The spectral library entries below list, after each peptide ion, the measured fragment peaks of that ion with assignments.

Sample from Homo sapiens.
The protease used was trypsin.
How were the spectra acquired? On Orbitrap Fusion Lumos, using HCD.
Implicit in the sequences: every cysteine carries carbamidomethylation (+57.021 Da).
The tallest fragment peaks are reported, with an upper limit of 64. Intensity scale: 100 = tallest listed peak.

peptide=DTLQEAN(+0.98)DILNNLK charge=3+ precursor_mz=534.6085
136.0762	17	?
144.0661	7	?
147.1133	10	y(1)
155.0821	10	?
159.0923	44	?
178.0539	8	?
189.0878	13	a(2)
190.0506	7	?
201.1242	16	?
207.1131	9	?
210.0261	12	?
215.1395	11	?
217.0830	13	b(2)
228.1351	13	?
229.0943	14	?
235.1086	16	?
241.0826	9	?
242.1509	17	?
243.1350	13	?
244.1666	13	?
258.1097	10	?
259.0945	9	?
260.1982	12	y(2)
297.1574	10	?
312.1574	20	b(3)-H2O
325.1518	12	?
330.1673	9	b(3)
341.2198	79	internal-ILN
342.1784	22	internal-LNN
347.1931	6	?
371.1363	7	?
372.1793	18	?
374.2413	13	y(3)
406.1631	11	?
421.1865	11	?
438.1993	29	?
455.2595	7	internal-ILNN
458.2263	13	b(4)
471.2564	10	y(4)-NH3
474.3222	9	?
484.7372	6	?
488.2843	47	y(4)
489.2806	16	?
491.2537	8	?
501.2490	28	?
507.2568	33	?
516.2448	6	?
517.2475	9	?
519.2455	17	?
541.1908	8	?
584.3430	8	y(5)-NH3
587.2715	12	b(5)
601.3680	100	y(5)
614.3333	30	?
648.2930	6	?
658.3034	6	b(6)
713.4020	17	?
714.4446	16	y(6)
761.3789	6	?
829.4787	12	y(7)
842.4461	15	?
888.3540	8	b(8)
944.5041	8	y(8)
971.4778	6	?
Reliability: near certain

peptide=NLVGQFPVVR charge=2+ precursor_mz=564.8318
110.0718	7	?
126.0556	5	?
129.1029	4	?
147.1136	6	?
155.1187	6	?
171.0774	9	?
175.1199	10	y(1)
183.1138	9	?
183.1503	6	?
185.1658	13	?
189.0880	6	?
199.0723	8	?
200.1404	76	a(2)
211.1452	6	?
213.1610	8	?
228.1355	35	b(2)
243.6514	5	?
252.1359	5	?
253.0947	6	?
258.1464	12	?
262.0584	4	?
268.1674	5	?
276.1573	13	?
294.1802	5	?
327.2047	19	b(3)
338.1846	7	?
340.1890	10	?
354.1431	12	?
389.2422	7	?
399.1900	5	?
401.2290	5	?
425.2173	5	?
441.2356	8	?
453.2118	7	?
453.2849	6	y(4)-NH3
470.3117	19	y(4)
486.2954	51	?
543.3168	4	?
567.2561	8	?
569.3315	8	?
582.3462	10	?
587.3432	41	?
617.3804	16	y(5)
651.2770	11	?
680.3402	6	?
681.3787	4	?
690.3838	14	?
700.4280	14	?
739.9185	6	?
745.4391	9	y(6)
750.3463	10	?
783.4329	4	?
800.4453	8	?
801.4478	19	?
802.4600	100	y(7)
813.5104	5	?
864.3880	37	?
901.5294	64	y(8)
915.4911	10	?
927.5538	16	?
949.4792	5	?
977.4722	22	?
1024.5967	7	?
1026.6221	7	?
Reliability: near certain